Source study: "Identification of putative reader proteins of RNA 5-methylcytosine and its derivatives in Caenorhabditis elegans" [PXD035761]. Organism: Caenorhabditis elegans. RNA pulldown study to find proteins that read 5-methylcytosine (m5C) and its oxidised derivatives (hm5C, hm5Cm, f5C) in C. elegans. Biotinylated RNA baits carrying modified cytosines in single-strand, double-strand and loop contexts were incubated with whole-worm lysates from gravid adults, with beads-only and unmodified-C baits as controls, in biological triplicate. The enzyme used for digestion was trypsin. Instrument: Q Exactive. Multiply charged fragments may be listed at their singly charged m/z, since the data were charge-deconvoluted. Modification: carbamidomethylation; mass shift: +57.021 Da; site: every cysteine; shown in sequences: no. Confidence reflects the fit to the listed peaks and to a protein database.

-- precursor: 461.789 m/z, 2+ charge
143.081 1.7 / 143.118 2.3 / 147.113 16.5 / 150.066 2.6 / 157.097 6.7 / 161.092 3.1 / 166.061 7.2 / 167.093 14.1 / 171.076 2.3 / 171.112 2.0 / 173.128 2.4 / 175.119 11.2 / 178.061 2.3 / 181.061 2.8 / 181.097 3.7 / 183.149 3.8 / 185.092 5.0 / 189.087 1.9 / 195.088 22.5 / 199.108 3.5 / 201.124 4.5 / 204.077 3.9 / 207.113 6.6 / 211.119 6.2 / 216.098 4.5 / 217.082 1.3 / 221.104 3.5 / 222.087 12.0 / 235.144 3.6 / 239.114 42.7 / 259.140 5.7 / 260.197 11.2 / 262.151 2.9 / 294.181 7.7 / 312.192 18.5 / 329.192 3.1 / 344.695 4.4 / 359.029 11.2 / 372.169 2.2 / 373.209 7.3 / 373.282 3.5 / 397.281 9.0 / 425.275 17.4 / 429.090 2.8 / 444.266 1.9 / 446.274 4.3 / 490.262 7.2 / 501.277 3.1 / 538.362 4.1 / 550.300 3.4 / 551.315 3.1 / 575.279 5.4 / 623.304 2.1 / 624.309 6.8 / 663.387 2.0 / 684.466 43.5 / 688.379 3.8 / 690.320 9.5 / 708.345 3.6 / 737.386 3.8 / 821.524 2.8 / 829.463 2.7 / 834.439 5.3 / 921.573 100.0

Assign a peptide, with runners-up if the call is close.
* THPTLIIK | 0.99

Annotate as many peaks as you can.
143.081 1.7 ? / 143.118 2.3 ? / 147.113 16.5 y1 / 150.066 2.6 ? / 157.097 6.7 ? / 161.092 3.1 ? / 166.061 7.2 ? / 167.093 14.1 ? / 171.076 2.3 ? / 171.112 2.0 ? / 173.128 2.4 ? / 175.119 11.2 ? / 178.061 2.3 ? / 181.061 2.8 ? / 181.097 3.7 ? / 183.149 3.8 ? / 185.092 5.0 ? / 189.087 1.9 ? / 195.088 22.5 ? / 199.108 3.5 ? / 201.124 4.5 ? / 204.077 3.9 ? / 207.113 6.6 ? / 211.119 6.2 a2 / 216.098 4.5 ? / 217.082 1.3 ? / 221.104 3.5 b2-18 / 222.087 12.0 ? / 235.144 3.6 ? / 239.114 42.7 b2 / 259.140 5.7 ? / 260.197 11.2 y2 / 262.151 2.9 ? / 294.181 7.7 int(PTL-18) / 312.192 18.5 int(PTL) / 329.192 3.1 ? / 344.695 4.4 ? / 359.029 11.2 ? / 372.169 2.2 ? / 373.209 7.3 ? / 373.282 3.5 y3 / 397.281 9.0 ? / 425.275 17.4 int(PTLI) / 429.090 2.8 ? / 444.266 1.9 ? / 446.274 4.3 ? / 490.262 7.2 ? / 501.277 3.1 ? / 538.362 4.1 int(PTLII) / 550.300 3.4 b5 / 551.315 3.1 ? / 575.279 5.4 ? / 623.304 2.1 ? / 624.309 6.8 ? / 663.387 2.0 b6 / 684.466 43.5 y6 / 688.379 3.8 ? / 690.320 9.5 ? / 708.345 3.6 ? / 737.386 3.8 ? / 821.524 2.8 y7 / 829.463 2.7 ? / 834.439 5.3 ? / 921.573 100.0 ?